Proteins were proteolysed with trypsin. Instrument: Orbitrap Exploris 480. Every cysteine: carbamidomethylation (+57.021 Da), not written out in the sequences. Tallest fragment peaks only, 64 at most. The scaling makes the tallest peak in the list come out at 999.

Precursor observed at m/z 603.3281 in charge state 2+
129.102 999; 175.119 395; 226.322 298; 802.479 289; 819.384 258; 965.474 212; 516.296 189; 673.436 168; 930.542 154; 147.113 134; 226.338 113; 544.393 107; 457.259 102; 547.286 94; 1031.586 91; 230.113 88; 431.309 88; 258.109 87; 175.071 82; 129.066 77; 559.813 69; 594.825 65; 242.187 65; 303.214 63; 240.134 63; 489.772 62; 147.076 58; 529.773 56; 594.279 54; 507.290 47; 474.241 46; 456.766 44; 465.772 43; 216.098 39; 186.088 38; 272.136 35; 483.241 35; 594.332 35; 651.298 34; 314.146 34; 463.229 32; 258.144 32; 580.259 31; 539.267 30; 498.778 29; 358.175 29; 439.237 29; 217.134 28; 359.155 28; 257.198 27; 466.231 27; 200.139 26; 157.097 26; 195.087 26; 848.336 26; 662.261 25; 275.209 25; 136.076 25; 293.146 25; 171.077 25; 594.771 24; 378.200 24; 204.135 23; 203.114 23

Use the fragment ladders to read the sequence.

The neutral mass calculated from the precursor m/z 603.3281 and charge 2+ is 1204.642 Da.

y ladder, starting at 19.018 for water plus a proton, read from the C-terminus:
y1 175.119: +156.101 = R
y2 303.214: +128.095 = K
y3 431.309: +128.095 = K
y4 544.393: +113.084 = L/I
y5 673.436: +129.043 = E
y6 802.479: +129.043 = E
y7 930.542: +128.063 = Q
y8 1031.586: +101.044 = T
Last y ion to whole peptide (MH+): 174.06 = a mass that would fit S + S

b series, read from the N-terminus, starting from a proton (1.007):
b2 175.071: +174.064 = a mass that would fit S + S
b 662.261: +487.190 = a gap, left open

Result: <174.064>TQEELKKR, incomplete where a mass is shown. Leu and Ile weigh the same, so both are written L.

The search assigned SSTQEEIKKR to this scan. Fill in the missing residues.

SS weighs 174.064, for the gap of 174.064.
The whole peptide comes to 1204.641 Da, against 1204.642 measured.

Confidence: 0.99
Assignments: 175.119 is y1 +R | 303.214 is y2 +K | 431.309 is y3 +K | 544.393 is y4 +I | 673.436 is y5 +E | 802.479 is y6 +E | 930.542 is y7 +Q | 465.772 is y7^2 | 1031.586 is y8 +T | 516.296 is y8^2 | 559.813 is y9^2 +S | 175.071 is b2 +SS | 662.261 is b6 | 456.766 is y7-H2O^2 | 457.259 is y7-NH3^2 | 507.290 is y8-H2O^2 | 258.109 is b3-H2O | 147.076 is a2 | 359.155 is int. TQE